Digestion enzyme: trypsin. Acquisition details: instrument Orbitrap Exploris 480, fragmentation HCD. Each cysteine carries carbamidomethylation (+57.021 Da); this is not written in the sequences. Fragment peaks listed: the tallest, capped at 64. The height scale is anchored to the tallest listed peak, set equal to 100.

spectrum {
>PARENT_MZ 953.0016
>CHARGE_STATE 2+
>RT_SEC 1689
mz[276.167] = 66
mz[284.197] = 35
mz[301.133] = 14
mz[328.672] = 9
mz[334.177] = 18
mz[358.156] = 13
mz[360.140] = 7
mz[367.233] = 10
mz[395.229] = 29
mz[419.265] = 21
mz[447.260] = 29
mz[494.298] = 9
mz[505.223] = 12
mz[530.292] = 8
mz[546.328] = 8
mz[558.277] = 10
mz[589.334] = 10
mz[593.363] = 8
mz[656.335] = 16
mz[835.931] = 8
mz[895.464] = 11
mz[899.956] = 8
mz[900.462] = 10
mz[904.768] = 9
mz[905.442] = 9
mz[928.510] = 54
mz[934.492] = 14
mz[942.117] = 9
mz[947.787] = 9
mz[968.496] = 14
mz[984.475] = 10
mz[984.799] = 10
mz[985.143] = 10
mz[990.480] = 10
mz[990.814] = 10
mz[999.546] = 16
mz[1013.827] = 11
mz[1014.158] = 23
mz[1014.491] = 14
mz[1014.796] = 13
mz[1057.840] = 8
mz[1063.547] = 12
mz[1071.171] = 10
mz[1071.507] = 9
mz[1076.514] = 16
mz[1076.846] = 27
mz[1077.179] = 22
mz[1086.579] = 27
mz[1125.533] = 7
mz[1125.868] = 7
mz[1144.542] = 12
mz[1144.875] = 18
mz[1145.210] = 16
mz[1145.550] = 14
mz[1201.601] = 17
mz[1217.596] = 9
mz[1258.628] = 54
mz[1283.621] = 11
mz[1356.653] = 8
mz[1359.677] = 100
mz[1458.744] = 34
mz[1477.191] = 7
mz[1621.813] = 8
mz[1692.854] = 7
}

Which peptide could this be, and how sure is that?
LVAYVTGDSAPLEAETLR
Match confidence: 99%
Other contenders: none

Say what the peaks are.
b(3) at 284.197; internal VAY at 334.177; a(4) at 419.265; b(4) at 447.260; b(5) at 546.328; y(5) at 589.334; y(8) at 928.510; y(9) at 999.546; y(10) at 1086.579; y(11) at 1201.601; y(12) at 1258.628; y(13) at 1359.677; y(14) at 1458.744; y(15) at 1621.813; y(16) at 1692.854

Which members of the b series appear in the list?
b3, b4 and b5.